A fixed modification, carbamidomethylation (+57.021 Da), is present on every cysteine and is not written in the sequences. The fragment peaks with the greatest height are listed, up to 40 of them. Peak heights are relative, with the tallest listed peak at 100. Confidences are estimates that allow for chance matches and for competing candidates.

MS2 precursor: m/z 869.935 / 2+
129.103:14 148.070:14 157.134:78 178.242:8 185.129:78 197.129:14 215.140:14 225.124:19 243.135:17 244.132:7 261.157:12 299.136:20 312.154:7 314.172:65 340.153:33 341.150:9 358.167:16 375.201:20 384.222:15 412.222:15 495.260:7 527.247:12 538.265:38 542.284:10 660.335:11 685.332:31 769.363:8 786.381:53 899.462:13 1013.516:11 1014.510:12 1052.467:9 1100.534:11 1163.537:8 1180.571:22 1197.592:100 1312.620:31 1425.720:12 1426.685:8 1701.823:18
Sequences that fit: {"AIELDPSNITFYNNK": "very strong, 99%"}
Modified residues: none
Molecular formula: C78H119N19O26
Monoisotopic mass: 1737.8574 Da
Share of listed intensity explained: 80%
Backbone bonds with an ion: 12 of 14
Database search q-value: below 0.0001
Protein's organism: Caenorhabditis elegans
Precursor neutral mass: 1737.855 Da
Order not shown by the fragments: A1-I2, N14-K15
Identified fragments:
  1197.592 y(10)
  157.134 a(2)
  185.129 b(2)
  314.172 b(3)
  786.381 y(6)
  538.265 y(4)
  1312.620 y(11)
  685.332 y(5)
  1180.571 y(10)-NH3
  299.136 internal-PSN
  375.201 y(3)
  225.124 internal-IE-H2O
  243.135 internal-IE
  412.222 internal-PSNI
  197.129 internal-IT-H2O
  215.140 internal-IT
  129.103 y(1)-H2O
  899.462 y(7)
  261.157 y(2)
  1425.720 y(12)
  660.335 internal-PSNITF
  1100.534 y(9)
  1013.516 y(8)
  542.284 b(5)
  769.363 y(6)-NH3
  244.132 y(2)-NH3

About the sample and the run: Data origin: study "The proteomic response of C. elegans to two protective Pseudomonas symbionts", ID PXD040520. The sample material stems from Caenorhabditis elegans. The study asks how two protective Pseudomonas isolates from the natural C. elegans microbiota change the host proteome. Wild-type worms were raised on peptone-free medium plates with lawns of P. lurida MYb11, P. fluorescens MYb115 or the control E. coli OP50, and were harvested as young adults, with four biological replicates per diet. Digestion of the proteins employed trypsin. Note that the data were acquired on Orbitrap Fusion Lumos with HCD fragmentation.